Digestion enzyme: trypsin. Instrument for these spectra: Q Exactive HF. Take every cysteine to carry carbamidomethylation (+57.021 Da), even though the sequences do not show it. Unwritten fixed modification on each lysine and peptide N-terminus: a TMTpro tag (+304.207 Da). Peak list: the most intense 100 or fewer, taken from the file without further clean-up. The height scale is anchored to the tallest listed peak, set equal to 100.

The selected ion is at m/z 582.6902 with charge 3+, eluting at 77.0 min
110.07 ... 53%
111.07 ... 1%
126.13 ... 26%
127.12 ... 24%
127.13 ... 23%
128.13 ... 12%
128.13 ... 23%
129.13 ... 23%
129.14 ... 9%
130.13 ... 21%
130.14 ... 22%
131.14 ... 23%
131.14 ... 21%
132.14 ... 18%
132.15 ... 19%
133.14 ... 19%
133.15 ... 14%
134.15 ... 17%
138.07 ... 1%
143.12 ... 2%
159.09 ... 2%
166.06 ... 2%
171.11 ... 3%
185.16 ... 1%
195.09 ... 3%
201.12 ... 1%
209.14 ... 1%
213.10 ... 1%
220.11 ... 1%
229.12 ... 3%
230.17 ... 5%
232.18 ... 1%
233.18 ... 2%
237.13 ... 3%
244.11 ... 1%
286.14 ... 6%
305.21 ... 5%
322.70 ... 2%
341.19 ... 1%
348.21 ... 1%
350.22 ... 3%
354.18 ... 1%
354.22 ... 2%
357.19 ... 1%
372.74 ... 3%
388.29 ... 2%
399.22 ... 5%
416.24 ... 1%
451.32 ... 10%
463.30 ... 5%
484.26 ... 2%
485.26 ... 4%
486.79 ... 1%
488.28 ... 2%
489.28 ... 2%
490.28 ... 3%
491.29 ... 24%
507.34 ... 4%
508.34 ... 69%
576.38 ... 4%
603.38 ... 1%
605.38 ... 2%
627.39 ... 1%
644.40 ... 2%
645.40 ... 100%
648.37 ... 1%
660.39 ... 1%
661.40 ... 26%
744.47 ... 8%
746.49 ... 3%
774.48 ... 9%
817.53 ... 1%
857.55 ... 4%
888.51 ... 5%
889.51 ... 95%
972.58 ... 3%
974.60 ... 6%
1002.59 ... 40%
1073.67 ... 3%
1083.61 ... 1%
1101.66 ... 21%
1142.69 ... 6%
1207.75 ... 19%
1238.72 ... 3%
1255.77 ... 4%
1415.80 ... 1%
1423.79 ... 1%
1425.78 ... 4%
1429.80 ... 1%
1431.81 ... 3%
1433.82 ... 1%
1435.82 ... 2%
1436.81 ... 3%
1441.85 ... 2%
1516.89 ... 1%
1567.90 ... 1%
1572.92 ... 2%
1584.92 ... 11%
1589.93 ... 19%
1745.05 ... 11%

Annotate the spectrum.
y1 +K at 451.32, y2 +G at 508.34, y3 +H at 645.40, y4 +V at 744.47, y4++ at 372.74, y5 +L at 857.55, y6 +D at 972.58, y6++ at 486.79, y8 +GL at 1142.69, y9 +I at 1255.77, b1 +W at 491.29, b3 +IG at 661.40, b4 +L at 774.48, b5 +D at 889.51, b6 +L at 1002.59, b7 +V at 1101.66, b8 +H at 1238.72, b9++ +G at 648.37, y3-H2O at 627.39, a1 at 463.30, a2 at 576.38, a4 at 746.49, a6 at 974.60, a7 at 1073.67, IG-CO internal at 143.12, IG internal at 171.11, HG internal at 195.09, LD-CO internal at 201.12, VH-CO internal at 209.14, LD internal at 229.12, VH internal at 237.13, GLD internal at 286.14, LVH internal at 350.22, IGLD internal at 399.22, imm H at 110.07, imm W at 159.09, cleaved tag at 305.21, reporter at 126.13, reporter at 127.12, reporter at 127.13, reporter at 128.13, reporter at 128.13, reporter at 129.13, reporter at 129.14, reporter at 130.13, reporter at 130.14, reporter at 131.14, reporter at 131.14, reporter at 132.14, reporter at 132.15, reporter at 133.14, reporter at 133.15, reporter at 134.15, imm H M+1 at 111.07

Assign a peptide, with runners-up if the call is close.
WIGLDLVHGK (0.99)

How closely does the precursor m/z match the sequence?
Expected m/z 582.6901; deviation +0.1 ppm.